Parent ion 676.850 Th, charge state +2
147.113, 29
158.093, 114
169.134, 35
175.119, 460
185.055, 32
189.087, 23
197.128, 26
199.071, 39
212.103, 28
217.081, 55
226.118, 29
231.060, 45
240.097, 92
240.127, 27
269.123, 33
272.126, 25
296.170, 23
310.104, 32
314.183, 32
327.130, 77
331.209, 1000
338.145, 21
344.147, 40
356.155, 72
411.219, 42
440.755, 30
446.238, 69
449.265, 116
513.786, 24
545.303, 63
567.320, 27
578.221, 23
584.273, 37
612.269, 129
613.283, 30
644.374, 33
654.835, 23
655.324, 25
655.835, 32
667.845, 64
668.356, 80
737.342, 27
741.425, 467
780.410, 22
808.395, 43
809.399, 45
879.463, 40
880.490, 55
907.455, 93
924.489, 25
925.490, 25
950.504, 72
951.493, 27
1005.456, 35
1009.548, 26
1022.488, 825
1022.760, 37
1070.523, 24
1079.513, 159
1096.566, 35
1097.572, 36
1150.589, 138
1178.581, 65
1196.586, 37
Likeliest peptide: [Gln->pyro-Glu]-QQSERPVVDGVR
Confidence: confident
Calculated monoisotopic mass: 1351.6844 Da; Share of listed intensity explained: 82%; Neutral mass: 1351.685 Da
Fragment annotation:
  175.119 y1
  331.209 y3
  446.238 y4
  545.303 y5
  644.374 y6
  741.425 y7
  449.265 y8 2+
  513.786 y9 2+
  240.097 b2
  327.130 b3
  612.269 b5
  808.395 b7
  907.455 b8
  1022.488 b9
  1079.513 b10
  1178.581 b11
  158.093 y1-NH3
  314.183 y3-NH3
  880.490 y8-NH3
  440.755 y8-NH3 2+
  1009.548 y9-NH3
  1096.566 y10-NH3
  310.104 b3-NH3
  1005.456 b9-NH3
  212.103 a2
  879.463 a8
  1150.589 a11
  667.845 prec-H2O 2+
  169.134 int PV-CO
  189.087 int SE-CO
  197.128 int PV
  199.071 int SE-H2O
  217.081 int SE
  272.126 int VDG
  1097.572 y10-NH3 M+1

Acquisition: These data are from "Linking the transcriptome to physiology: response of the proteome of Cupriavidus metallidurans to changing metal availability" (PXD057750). Species sampled: Cupriavidus metallidurans CH34. Conditions of this sample: medium: Tris-buffered mineral salt medium with sodium gluconate. Peptides were generated by digestion with trypsin. Instrument: Orbitrap Exploris 480; fragmentation: HCD.